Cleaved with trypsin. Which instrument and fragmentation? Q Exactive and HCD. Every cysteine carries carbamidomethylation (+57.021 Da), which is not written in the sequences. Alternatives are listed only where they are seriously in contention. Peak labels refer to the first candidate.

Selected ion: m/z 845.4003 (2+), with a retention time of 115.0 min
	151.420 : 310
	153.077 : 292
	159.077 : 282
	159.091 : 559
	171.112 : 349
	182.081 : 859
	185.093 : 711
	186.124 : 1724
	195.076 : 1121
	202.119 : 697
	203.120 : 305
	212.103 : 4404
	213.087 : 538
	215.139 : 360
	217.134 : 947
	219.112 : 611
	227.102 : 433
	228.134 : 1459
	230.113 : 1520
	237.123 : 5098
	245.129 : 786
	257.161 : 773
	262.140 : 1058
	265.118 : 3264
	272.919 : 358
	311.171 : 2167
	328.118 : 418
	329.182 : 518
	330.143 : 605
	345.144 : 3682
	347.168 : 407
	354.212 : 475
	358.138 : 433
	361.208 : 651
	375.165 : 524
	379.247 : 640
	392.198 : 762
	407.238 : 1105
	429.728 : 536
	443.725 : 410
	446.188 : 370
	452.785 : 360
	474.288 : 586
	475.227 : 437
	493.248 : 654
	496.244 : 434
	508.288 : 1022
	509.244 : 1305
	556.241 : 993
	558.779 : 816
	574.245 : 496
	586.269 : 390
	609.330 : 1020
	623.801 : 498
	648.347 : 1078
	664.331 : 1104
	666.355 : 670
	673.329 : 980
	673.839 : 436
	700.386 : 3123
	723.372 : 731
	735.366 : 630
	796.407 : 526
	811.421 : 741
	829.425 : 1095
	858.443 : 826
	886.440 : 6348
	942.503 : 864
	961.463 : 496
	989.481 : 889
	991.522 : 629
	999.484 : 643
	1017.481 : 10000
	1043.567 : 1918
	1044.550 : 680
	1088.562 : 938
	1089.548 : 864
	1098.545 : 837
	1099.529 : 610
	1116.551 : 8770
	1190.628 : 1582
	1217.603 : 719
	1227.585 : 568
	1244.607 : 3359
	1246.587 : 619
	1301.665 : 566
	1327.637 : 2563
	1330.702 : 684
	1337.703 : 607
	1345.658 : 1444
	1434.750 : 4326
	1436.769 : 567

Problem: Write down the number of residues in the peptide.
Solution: A total of 15 residues.

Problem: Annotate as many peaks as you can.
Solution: y1 +Y 182.081 | y2 +Y 345.144 | y3 +T 446.188 | y4 +Q 574.245 | b4 407.238 | b5 +T 508.288 | b6 +T 609.330 | b7 +G 666.355 | b8 +G 723.372 | b9 +Y 886.440 | b9++ 443.725 | b10 +M 1017.481 | b10++ 509.244 | b11 +V 1116.551 | b11++ 558.779 | b12 +Q 1244.607 | b13 +T 1345.658 | y4-H2O 556.241 | b7-H2O 648.347 | b11-H2O 1098.545 | b12-NH3 1227.585 | b13-H2O 1327.637 | b13-H2O++ 664.331 | a4 379.247 | a9 858.443 | a10 989.481 | internal TG 159.077 | internal QT-CO 202.119 | internal QT-H2O 212.103 | internal VQ 228.134 | internal QT 230.113 | internal TY-CO 237.123 | internal TY 265.118 | internal VQT-H2O 311.171 | internal VQT 329.182

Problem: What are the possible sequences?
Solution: GVLHTTGGYMVQTYY
Match probability: 0.99
Alternative assignments: none found

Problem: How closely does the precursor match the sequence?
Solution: Since the calculated m/z is 845.4007, the error works out to -0.5 ppm.

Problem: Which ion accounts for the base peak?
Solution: That's b10 at m/z 1017.481, in other words the first 10 residues (GVLHTTGGYM), charge 1+.

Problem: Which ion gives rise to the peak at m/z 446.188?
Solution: The peak at m/z 446.188 is assigned to y3, which represents the last 3 residues (TYY), charge 1+.